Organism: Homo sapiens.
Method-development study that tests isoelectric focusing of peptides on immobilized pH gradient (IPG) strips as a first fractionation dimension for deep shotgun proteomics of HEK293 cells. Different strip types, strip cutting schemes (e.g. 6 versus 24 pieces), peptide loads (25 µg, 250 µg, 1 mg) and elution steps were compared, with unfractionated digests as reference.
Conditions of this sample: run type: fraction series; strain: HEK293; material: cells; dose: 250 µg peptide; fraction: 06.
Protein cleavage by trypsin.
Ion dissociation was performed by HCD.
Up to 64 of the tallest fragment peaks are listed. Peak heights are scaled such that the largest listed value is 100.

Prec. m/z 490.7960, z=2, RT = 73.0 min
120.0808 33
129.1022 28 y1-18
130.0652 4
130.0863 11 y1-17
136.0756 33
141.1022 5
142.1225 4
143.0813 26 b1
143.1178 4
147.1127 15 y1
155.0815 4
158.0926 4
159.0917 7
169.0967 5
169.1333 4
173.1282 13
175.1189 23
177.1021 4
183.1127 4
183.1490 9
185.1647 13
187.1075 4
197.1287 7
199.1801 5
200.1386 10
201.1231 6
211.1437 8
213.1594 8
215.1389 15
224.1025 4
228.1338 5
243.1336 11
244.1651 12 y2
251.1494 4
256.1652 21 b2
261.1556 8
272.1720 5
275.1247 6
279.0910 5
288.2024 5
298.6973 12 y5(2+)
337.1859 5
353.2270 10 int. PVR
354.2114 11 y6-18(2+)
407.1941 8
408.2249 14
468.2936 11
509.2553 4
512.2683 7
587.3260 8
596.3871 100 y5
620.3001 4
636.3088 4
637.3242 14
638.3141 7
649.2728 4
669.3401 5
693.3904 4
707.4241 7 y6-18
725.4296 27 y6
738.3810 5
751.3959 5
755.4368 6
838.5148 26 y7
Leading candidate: [+43.0058]-VLEPVRPK
Estimated confidence: secure
Modified residues: carbamylation on the N-terminus
Formula: C44H77N13O12
Monoisotopic mass: 979.5815 Da
Precursor mass error: -4.1 ppm
Share of listed intensity explained: 43%
Bond coverage: 5 of 7
Protein: 2-aminoethanethiol dioxygenase (ADO, Q96SZ5)
Species: Homo sapiens